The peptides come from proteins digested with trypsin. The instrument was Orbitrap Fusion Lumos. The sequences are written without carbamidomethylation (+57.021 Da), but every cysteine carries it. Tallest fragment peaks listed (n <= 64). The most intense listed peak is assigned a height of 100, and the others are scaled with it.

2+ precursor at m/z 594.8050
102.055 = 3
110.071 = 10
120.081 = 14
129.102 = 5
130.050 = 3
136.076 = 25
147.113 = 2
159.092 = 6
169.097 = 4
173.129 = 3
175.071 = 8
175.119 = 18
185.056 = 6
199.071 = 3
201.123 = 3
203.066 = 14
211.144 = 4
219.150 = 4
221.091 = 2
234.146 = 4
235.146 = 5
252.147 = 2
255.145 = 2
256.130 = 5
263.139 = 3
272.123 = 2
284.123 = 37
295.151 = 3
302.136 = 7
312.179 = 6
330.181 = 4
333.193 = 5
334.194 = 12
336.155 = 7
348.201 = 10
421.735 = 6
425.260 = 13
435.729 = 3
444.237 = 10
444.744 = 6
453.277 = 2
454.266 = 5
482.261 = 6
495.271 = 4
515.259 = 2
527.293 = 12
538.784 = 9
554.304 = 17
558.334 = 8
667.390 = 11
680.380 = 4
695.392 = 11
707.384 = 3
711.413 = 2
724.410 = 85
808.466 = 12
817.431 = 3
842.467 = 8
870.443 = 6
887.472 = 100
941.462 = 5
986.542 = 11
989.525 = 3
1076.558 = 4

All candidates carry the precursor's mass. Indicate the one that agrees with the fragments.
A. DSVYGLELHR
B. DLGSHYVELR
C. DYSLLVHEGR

Answer: A
Counting the matched b and y ions gives 12 for A, 1 for B and 1 for C.

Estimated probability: 0.99
Explained peaks:
102.055 → Imm-E
110.071 → Imm-H
136.076 → Imm-Y
175.071 → a2
175.119 → y1
185.056 → b2-H2O
203.066 → b2
221.091 → internal YG
235.146 → internal VY-CO
263.139 → internal VY
284.123 → b3-H2O
295.151 → y2-NH3
302.136 → b3
312.179 → y2
334.194 → y5^2
425.260 → y3
435.729 → y7-NH3^2
444.237 → y7^2
554.304 → y4
667.390 → y5
707.384 → y6-NH3
724.410 → y6
870.443 → y7-NH3
887.472 → y7
986.542 → y8